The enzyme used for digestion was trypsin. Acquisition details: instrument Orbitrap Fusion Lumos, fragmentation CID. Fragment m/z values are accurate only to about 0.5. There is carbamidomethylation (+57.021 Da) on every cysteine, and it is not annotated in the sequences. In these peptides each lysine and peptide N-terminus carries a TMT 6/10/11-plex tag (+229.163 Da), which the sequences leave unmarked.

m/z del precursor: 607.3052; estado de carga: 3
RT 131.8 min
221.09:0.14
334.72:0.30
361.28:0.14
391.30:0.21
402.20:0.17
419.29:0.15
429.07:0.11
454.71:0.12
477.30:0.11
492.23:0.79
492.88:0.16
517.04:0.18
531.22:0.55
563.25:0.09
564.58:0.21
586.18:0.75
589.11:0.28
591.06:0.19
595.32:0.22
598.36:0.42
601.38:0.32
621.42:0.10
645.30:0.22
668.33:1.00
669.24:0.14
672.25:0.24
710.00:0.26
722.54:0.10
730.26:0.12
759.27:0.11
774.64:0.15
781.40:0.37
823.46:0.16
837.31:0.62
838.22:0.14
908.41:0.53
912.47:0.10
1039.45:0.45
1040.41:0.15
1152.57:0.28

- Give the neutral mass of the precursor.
  It comes to 1818.894 Da, via (m/z − 1.00728) × 3.

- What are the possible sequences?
  MPYTDAMIHEVQR (very strong, 99%)

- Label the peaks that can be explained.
  334.72 is y5++ | 361.28 is b1 | 391.30 is y6++ | 402.20 is y3 | 419.29 is b5++ | 454.71 is b6++ | 492.23 is y8++ | 531.22 is y4 | 601.38 is precursor-H2O+++ | 621.42 is b3 | 645.30 is b9++ | 668.33 is y5 | 669.24 is y5 isotope | 710.00 is b10++ | 730.26 is y12++ | 759.27 is b11++ | 781.40 is y6 | 823.46 is b12++ | 837.31 is b5 | 838.22 is b5 isotope | 908.41 is b6 | 912.47 is y7 | 1039.45 is b7 | 1040.41 is b7 isotope | 1152.57 is b8